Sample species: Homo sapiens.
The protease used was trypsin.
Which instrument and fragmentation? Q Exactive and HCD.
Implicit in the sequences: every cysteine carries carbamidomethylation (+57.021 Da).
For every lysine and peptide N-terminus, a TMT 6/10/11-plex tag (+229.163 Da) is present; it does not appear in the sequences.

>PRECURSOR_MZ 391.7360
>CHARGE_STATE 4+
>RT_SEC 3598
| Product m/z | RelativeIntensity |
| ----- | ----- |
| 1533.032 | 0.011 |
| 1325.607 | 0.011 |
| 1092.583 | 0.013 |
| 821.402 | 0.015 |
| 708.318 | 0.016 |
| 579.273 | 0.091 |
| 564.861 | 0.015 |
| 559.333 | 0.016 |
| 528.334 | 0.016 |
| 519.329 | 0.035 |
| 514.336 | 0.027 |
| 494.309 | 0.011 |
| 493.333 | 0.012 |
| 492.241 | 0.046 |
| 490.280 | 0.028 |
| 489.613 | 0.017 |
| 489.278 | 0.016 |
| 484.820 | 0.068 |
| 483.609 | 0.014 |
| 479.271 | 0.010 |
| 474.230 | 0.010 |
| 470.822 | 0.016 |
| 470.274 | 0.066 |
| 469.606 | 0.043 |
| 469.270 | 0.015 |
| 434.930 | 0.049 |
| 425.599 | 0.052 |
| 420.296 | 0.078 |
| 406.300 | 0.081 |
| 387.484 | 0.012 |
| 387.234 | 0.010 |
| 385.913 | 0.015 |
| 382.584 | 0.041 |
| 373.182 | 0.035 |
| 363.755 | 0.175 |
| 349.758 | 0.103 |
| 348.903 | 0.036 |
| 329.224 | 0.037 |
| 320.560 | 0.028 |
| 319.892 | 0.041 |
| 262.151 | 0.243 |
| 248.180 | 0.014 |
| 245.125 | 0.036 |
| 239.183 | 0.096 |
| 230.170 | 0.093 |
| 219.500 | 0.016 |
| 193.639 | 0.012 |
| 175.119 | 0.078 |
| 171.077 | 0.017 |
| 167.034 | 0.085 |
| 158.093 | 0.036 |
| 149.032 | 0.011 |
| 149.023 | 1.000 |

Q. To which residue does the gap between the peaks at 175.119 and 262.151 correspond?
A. For a gap of 87.032, the match is serine (S), with residue mass 87.032.

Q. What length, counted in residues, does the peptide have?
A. 9 residues.

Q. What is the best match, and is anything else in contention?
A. RKLESTESR
Assignment confidence: 0.99

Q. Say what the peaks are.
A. 175.119: y1 +R | 262.151: y2 +S | 492.241: y4 +TE | 579.273: y5 +S | 708.318: y6 +E | 821.402: y7 +L | 193.639: b1++ +R | 493.333: b4++ +KLE | 329.224: b4+++ | 434.930: b7+++ +STE | 158.093: y1-NH3 | 245.125: y2-NH3 | 373.182: y3-H2O | 474.230: y4-H2O | 363.755: b2-NH3++ | 420.296: b3-NH3++ | 484.820: b4-NH3++ | 528.334: b5-NH3++ | 387.234: precursor-H2O++++ | 387.484: precursor-NH3++++ | 230.170: tag ion